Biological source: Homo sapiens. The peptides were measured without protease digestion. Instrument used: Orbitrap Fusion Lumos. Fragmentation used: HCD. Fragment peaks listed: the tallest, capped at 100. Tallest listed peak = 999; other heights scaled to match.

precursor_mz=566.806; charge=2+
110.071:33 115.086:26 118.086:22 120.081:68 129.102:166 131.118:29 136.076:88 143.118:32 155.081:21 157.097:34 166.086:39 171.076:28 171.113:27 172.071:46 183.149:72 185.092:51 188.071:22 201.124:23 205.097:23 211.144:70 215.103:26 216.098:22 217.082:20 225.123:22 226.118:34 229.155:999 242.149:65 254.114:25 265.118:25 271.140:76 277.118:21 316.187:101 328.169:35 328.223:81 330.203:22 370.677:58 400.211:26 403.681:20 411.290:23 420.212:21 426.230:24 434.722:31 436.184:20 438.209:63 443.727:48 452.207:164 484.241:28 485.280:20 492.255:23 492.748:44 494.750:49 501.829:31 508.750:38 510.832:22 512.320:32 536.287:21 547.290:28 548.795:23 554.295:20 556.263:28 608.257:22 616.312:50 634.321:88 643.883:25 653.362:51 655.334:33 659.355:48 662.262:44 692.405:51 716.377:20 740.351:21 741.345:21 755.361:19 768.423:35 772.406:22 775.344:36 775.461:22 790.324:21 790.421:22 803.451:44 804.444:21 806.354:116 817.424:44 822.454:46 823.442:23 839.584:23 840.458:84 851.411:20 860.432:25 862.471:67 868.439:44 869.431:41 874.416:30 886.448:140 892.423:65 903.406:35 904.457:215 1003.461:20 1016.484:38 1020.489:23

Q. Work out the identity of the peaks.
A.
y(2)	229.155
y(3)	316.187
y(8)	862.471
b(2)	172.071
b(3)	271.140
b(5)	512.320
b(6)	659.355
b(7)	716.377
b(8)	817.424
b(9)	904.457
y(2)-H2O	211.144
b(3)-NH3	254.114
b(8)-H2O²⁺	400.211
b(9)-CH4SO	840.458
b(9)-H2O	886.448
b(9)-H2O²⁺	443.727
b(10)-H2O²⁺	492.255
b(10)-NH3²⁺	492.748

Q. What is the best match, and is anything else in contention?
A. NGVKIM[+15.9949]GTSPL, 99%

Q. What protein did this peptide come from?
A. Carbamoyl-phosphate synthase [ammonia], mitochondrial (CPS1, P31327), residues 1071 to 1081.

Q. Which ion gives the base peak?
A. For m/z 229.155, the assignment is y(2): the last 2 residues (PL), charge 1+.

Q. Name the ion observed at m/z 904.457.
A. The peak at m/z 904.457 is b(9): the first 9 residues (NGVKIMGTS), charge 1+.

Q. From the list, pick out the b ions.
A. b2, b3, b5, b6, b7, b8 and b9.